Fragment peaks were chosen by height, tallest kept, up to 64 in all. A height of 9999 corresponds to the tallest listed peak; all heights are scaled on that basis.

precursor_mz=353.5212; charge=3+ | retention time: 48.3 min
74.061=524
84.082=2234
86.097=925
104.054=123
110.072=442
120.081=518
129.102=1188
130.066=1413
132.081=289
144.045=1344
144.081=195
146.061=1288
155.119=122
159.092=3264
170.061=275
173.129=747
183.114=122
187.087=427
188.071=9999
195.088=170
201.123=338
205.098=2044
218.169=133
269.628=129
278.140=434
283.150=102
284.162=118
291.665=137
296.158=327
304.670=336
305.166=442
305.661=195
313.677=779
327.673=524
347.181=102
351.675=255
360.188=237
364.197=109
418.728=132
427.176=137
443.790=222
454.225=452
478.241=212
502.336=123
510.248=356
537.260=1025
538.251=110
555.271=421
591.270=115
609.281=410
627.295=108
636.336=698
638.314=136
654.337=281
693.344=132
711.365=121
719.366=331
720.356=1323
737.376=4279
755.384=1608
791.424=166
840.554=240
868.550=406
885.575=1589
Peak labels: 205.098 is y1, 454.225 is b4, 555.271 is b5, 278.140 is b5 2+, 654.337 is b6, 327.673 is b6 2+, 755.384 is b7, 187.087 is y1-H2O, 537.260 is b5-H2O, 538.251 is b5-NH3, 269.628 is b5-NH3 2+, 636.336 is b6-H2O, 737.376 is b7-H2O, 418.728 is b8-H2O 2+, 427.176 is internal-MGHT, 74.061 is immonium T, 84.082 is immonium K-NH3, 104.054 is immonium M, 110.072 is immonium H, 159.092 is immonium W
Best match: KMGHTVTVW (0.99)
Molecular formula: C48H75N13O12S
Explained intensity: 41%
Protein: Cytokine-like nuclear factor N-PAC (GLYR1, Q49A26)
Measured neutral mass: 1057.542 Da
Residues the ladder does not order: K1-H4

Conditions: Sample organism: Homo sapiens. The sample: extract: MHC class I immunoprecipitated peptides. The peptides were analyzed without enzymatic digestion. Recorded on orbitrap.